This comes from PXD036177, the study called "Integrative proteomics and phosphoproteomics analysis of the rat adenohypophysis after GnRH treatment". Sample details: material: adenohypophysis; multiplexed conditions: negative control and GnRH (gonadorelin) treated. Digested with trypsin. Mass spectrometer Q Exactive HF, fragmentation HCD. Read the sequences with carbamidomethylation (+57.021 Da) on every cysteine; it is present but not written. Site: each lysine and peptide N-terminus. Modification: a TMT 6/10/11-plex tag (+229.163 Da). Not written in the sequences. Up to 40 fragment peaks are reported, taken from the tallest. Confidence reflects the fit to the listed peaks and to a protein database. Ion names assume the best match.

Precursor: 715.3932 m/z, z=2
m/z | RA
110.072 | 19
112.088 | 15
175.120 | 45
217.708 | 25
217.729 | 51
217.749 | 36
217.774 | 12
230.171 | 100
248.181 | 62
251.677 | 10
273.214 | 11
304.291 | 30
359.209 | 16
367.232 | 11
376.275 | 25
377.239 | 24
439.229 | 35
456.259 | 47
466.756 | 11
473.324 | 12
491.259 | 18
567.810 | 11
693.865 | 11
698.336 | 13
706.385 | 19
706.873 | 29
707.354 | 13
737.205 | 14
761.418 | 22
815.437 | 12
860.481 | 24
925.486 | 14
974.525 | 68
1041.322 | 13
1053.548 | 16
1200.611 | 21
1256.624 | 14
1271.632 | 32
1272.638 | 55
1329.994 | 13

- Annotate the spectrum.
  175.120,y1 +R
359.209,y3 +PS
456.259,y4 +P
925.486,y8
1053.548,y9 +Q
377.239,b1 +F
761.418,b4 +QQQ
860.481,b5 +V
974.525,b6 +N
439.229,y4-NH3
706.385,precursor-H2O²⁺
706.873,precursor-NH3²⁺
112.088,imm. R-NH3
230.171,whole tag

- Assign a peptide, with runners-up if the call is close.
  FQQQVNPPSR
P(correct): 0.99